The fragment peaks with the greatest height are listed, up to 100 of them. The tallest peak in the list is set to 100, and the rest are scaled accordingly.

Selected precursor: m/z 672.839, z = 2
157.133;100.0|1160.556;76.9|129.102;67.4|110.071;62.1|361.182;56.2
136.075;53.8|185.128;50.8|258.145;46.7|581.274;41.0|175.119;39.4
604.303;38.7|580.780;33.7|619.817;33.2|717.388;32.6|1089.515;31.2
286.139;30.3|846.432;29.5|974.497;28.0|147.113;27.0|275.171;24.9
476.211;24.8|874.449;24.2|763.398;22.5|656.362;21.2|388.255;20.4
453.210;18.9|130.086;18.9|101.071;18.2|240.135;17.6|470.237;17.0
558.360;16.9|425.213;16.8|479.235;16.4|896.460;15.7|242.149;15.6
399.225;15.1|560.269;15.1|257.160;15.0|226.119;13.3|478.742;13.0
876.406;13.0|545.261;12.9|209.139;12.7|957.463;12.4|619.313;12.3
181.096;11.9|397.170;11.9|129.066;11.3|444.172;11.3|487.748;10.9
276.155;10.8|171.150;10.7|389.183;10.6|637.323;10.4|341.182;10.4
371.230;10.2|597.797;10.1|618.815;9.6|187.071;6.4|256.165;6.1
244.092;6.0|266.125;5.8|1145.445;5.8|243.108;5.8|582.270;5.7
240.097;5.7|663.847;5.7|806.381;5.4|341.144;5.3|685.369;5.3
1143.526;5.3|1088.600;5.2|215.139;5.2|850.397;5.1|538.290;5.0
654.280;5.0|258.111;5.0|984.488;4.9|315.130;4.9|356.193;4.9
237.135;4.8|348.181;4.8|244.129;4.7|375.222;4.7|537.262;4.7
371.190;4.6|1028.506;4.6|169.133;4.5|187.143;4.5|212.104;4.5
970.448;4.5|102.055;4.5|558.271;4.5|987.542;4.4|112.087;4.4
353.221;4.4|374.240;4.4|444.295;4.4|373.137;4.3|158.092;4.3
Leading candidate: AIADQEIKDGER - 99%
Modified residues: none; Chemical formula: C55H93N17O22; Monoisotopic mass: 1343.6681 Da; Matched intensity: 42%; Bond coverage: 10 of 11; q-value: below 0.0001; Precursor neutral mass: 1343.663 Da; Residues whose order the peaks leave open: G10-E11
Marked peaks:
a2: 157.133
y10: 1160.556
y3: 361.182
b2: 185.128
y1: 175.119
y5: 604.303
y10^2+: 580.780
y6: 717.388
y9: 1089.515
y7: 846.432
y8: 974.497
y4: 476.211
Q immonium: 101.071
y8-NH3^2+: 479.235
y8-H2O^2+: 478.742
y9^2+: 545.261
y8-NH3: 957.463
int. ADQE: 444.172
y8^2+: 487.748
y11^2+: 637.323
int. EIK: 371.230
b3: 256.165
y10-NH3: 1143.526
b9: 984.488
int. ADQ: 315.130
b4: 371.190
E immonium: 102.055
R-NH3 immonium: 112.087
int. EIK-H2O: 353.221
int. DQE: 373.137
y1-NH3: 158.092

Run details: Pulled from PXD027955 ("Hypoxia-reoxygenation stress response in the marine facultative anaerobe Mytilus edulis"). Sampled organism(s): Mytilus edulis. Sample conditions: material: digestive gland mitochondria; extract: phosphoprotein enrichment; treatment: hypoxia-reoxygenation (10 min anoxia, 15 min reoxygenation). The peptides result from digestion with trypsin. MS used: Q Exactive.